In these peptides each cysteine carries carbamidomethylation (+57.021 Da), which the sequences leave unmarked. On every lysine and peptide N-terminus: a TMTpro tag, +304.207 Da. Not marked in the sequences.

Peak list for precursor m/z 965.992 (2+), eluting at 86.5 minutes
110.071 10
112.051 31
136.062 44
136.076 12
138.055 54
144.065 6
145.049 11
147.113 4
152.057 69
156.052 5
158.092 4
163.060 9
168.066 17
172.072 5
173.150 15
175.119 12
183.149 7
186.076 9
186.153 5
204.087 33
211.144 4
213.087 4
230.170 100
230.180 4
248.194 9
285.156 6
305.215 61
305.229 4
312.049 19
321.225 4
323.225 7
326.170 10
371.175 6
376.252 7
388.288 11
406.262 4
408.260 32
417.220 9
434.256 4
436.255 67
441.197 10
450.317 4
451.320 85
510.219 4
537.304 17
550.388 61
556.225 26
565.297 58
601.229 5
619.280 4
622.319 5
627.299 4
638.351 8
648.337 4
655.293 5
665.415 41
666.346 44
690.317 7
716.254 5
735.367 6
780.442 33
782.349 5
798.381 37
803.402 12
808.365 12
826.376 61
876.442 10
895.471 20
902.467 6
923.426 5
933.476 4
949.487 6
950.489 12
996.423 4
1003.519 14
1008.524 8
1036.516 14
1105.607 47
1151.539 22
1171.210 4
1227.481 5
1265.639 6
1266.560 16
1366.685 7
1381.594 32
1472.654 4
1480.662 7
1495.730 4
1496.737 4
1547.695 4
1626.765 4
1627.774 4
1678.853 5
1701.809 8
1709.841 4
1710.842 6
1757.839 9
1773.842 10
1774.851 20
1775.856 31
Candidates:
1. METCPLDDDVK - high, 99%
Elemental formula: C69[13C]14H137N15[15N]4O28S2
Matched intensity: 53%
Protein match: Utrophin (UTRN, P46939)
Position in protein: 444-454
Organism: Homo sapiens
Identified fragments: 183.149 internal-PL-CO | 211.144 internal-PL | 305.215 cleaved tag | 326.170 internal-PLD | 371.175 internal-CPL | 408.260 a1+ | 436.255 b1+ | 441.197 internal-PLDD | 451.320 y1+ | 537.304 a2+ | 550.388 y2+ | 556.225 internal-PLDDD | 565.297 b2+ | 638.351 a3+ | 648.337 b3-H2O+ | 655.293 internal-PLDDDV | 665.415 y3+ | 666.346 b3+ | 780.442 y4+ | 798.381 a4+ | 808.365 b4-H2O+ | 826.376 b4+ | 895.471 y5+ | 923.426 b5+ | 1008.524 a6+ | 1036.516 b6+ | 1105.607 y7+ | 1151.539 b7+ | 1265.639 y8+ | 1266.560 b8+ | 1366.685 y9+ | 1381.594 b9+ | 1480.662 b10+ | 1495.730 y10+ | 1496.737 y10+ isotope

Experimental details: Species sampled: Homo sapiens. Digestion: trypsin. Acquisition details: instrument Orbitrap Exploris 480, fragmentation HCD.